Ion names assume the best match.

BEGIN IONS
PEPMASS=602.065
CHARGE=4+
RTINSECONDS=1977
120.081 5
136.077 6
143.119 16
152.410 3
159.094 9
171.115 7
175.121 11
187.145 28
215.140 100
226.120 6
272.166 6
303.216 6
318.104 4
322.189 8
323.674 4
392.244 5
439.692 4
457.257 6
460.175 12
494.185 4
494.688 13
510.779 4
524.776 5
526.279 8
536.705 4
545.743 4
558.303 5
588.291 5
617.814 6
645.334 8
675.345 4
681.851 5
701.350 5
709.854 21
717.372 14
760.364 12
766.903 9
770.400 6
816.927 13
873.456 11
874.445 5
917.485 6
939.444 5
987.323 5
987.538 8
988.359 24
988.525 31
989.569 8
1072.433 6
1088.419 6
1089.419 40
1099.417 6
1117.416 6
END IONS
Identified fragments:
y1 175.12
y4 457.26
y5 558.30
y6 645.33
y7 760.36
y8 873.46
b9²⁺ 524.78
b10²⁺ 617.81
b11²⁺ 681.85
b12²⁺ 717.37
b13²⁺ 766.90
immonium Y 136.08
immonium W 159.09
Leading candidate: KRVDIASDYWQAVLDSTGQPR (99%)
Modified residues: none
Molecular formula: C105H165N31O34
Calculated mass: 2404.2135 Da
Backbone bonds with an ion: 10 of 20
Order not shown by the fragments: K1-Y9, G18-P20

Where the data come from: Sample details: material: cells; genotype: wild type; treatment: electron donor: ethanol; dose: 20 mM; medium: sulfate basal medium with cobalt and vitamin B12; time: mid-exponential phase. Cleaved with trypsin. The peptide ions were fragmented by HCD; the mass spectrometer was Orbitrap Exploris 480.